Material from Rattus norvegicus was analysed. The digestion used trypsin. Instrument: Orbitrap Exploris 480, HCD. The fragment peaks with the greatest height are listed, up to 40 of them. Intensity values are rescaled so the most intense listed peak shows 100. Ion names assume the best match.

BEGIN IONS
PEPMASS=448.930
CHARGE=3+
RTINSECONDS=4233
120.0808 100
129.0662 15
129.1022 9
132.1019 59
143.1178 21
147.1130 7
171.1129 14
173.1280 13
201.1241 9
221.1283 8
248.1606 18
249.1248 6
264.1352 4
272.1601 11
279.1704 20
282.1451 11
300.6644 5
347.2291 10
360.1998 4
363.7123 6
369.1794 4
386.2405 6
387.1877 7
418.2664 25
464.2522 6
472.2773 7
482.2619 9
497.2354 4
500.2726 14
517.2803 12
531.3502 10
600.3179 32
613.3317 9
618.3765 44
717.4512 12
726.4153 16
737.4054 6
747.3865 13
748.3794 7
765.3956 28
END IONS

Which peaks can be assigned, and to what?
147.1130  y1
248.1606  y2
347.2291  y3
418.2664  y4
531.3502  y5
618.3765  y6
717.4512  y7
129.0662  b2
129.1022  y1-H2O
201.1241  y4-NH3²⁺
497.2354  b6-H2O
272.1601  SIA internal
387.1877  PTTS internal
500.2726  PTTSL internal

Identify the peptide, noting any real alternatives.
GAPTTSLVSIAVTK
ID confidence: very high, 99%
Other candidates: nothing close